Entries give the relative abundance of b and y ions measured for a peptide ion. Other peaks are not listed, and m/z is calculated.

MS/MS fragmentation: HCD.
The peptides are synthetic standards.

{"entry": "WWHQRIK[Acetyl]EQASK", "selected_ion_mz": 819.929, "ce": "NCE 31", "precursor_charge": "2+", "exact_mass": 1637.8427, "peak_mz": [147.113,234.145,305.182,433.241,510.225,539.291,562.283,603.812,633.849,667.841,703.360,726.889,746.876,794.385,1001.574,1077.574,1129.632,1206.617,1266.691,1334.675,1405.712], "ab": [12,53,43,15,14,13,20,11,100,88,52,46,38,20,15,20,21,53,55,36,35], "ann": ["y1","y2","y3","y4","b3","b7++","y5","b8++","y10++","b9++","b10++","y11++","b11++","b5","y8","b7","y9","b8","y10","b9","b10"]}

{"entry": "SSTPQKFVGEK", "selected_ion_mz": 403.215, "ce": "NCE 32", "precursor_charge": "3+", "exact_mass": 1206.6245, "peak_mz": [147.113,175.071,276.155,315.166,333.177,354.208,418.237,432.245,466.764,517.287,560.803,579.314,707.409,776.394,835.467,932.520], "ab": [32,21,6,2,50,14,4,31,100,12,1,37,39,2,18,12], "ann": ["y1","b2","y2","b6++","y3","y6++","y7++","y4","y8++","y9++","y10++","y5","y6","b7","y7","y8"]}

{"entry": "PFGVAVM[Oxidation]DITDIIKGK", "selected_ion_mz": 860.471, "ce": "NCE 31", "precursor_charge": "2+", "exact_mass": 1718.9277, "peak_mz": [147.113,204.134,245.128,302.150,332.229,401.218,445.313,472.255,571.324,624.847,738.411,787.418,811.945,887.556,1002.583,1149.618,1162.545,1248.687,1319.724,1388.713,1475.814], "ab": [69,53,47,80,67,95,27,69,65,18,71,16,45,18,20,87,22,25,100,20,47], "ann": ["y1","y2","b2","b3","y3","b4","y4","b5","b6","y11++","y14++","b15++","y15++","y8","y9","y10","b11","y11","y12","b13","y14"]}

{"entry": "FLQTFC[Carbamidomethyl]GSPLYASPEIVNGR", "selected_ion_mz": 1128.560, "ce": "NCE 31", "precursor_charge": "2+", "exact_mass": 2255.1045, "peak_mz": [175.119,232.140,261.160,346.183,389.218,445.252,490.266,558.336,637.334,784.431,871.463,942.500,1105.564,1218.648,1315.700,1402.733,1459.754,1619.785], "ab": [8,10,14,30,19,35,12,13,7,68,58,45,29,7,100,13,24,18], "ann": ["y1","y2","b2","y3","b3","y4","b4","y5","b5","y7","y8","y9","y10","y11","y12","y13","y14","y15"]}

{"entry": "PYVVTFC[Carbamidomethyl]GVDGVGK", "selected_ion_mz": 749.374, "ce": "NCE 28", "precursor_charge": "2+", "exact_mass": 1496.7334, "peak_mz": [204.134,261.123,360.192,459.260,475.251,560.308,574.320,631.341,791.372,938.440,1039.488,1138.556,1237.625,1400.688], "ab": [15,100,74,17,11,6,1,15,20,30,65,55,40,6], "ann": ["y2","b2","b3","b4","y5","b5","y6","y7","y8","y9","y10","y11","y12","y13"]}

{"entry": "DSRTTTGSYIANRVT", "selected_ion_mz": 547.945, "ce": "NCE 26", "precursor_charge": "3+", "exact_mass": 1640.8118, "peak_mz": [120.066,219.134,280.661,337.203,375.235,403.686,418.735,485.217,489.278,541.759,560.315,577.278,662.310,673.399,712.350,719.332,761.884,806.364,836.462,969.427,1082.511], "ab": [8,1,2,12,2,5,3,11,26,6,100,2,3,33,12,6,13,25,5,48,2], "ann": ["y1","y2","y5++","y6++","y3","b8++","y7++","b9++","y4","b10++","y5","b11++","b6","y6","b13++","b7","b14++","b8","y7","b9","b10"]}

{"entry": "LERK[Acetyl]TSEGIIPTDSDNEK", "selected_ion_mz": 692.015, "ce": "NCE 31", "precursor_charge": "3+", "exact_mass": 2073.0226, "peak_mz": [147.113,390.198,443.735,453.196,472.246,505.225,509.738,528.788,569.341,585.330,592.257,670.388,707.284,757.420,808.332,886.463,905.385,943.484,1018.469,1056.568,1169.652], "ab": [3,4,2,41,15,1,5,7,1,1,8,1,11,1,14,6,100,36,9,58,21], "ann": ["y1","y3","b7++","y8++","b8++","y4","y9++","b9++","b4","b10++","y5","b5","y6","b6","y7","b7","y8","b8","y9","b9","b10"]}

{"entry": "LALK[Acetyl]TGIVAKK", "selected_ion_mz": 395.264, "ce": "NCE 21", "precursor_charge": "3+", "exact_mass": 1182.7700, "peak_mz": [147.113,185.128,223.160,275.208,308.213,346.245,358.737,443.790,445.313,468.318,500.332,535.850,558.397,615.419,626.387,716.466,739.471,886.572], "ab": [4,22,7,3,1,12,4,22,25,2,100,76,3,6,10,13,3,3], "ann": ["y1","b2","y4++","y2","y6++","y3","y7++","y8++","y4","b4","y9++","y10++","y5","y6","b6","y7","b7","y8"]}

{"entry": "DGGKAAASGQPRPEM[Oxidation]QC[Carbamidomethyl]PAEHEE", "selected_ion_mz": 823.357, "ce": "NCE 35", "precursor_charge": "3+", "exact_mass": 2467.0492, "peak_mz": [148.060,173.056,230.077,277.103,358.172,414.162,422.201,429.209,500.246,543.205,548.778,571.283,597.305,614.242,658.315,661.826,711.294,715.337,735.344,799.373,813.338,843.396,871.325,879.388,905.878,949.394,963.433,984.912,1020.431,1027.955,1055.949,1096.549], "ab": [3,9,7,5,27,100,3,60,27,14,7,13,2,4,5,3,32,2,6,8,14,6,6,16,11,18,4,21,25,11,29,2], "ann": ["y1","b2","b3","y2","b4","y3","b10++","b5","b6","y4","b12++","b7","b13++","y5","b8","b14++","y6","b9","b15++","b16++","y13++","b10","y7","b17++","y15++","y16++","b19++","y17++","y18++","b20++","y19++","b12"]}

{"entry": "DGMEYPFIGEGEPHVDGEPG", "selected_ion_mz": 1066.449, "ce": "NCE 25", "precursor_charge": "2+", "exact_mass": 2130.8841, "peak_mz": [173.092,304.096,433.139,573.251,596.202,693.255,710.310,768.852,807.363,840.323,850.384,914.905,936.406,953.407,980.425,993.427,1010.429,1122.470,1139.471,1179.491,1292.575,1325.535,1439.644,1536.697], "ab": [73,30,94,2,88,11,2,92,47,21,59,7,6,64,19,31,9,10,8,100,18,6,3,51], "ann": ["y2","b3","b4","y6","b5","b6","y7","y15++","y8","b7","y16++","y17++","y9","b8","y18++","y10","b9","y11","b10","y12","y13","b12","y14","y15"]}

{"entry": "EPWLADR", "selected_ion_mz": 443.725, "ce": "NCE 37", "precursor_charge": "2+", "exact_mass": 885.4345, "peak_mz": [175.119,227.103,290.146,361.183,379.203,474.267,660.346,757.399], "ab": [93,1,23,99,3,100,75,2], "ann": ["y1","b2","y2","y3","y6++","y4","y5","y6"]}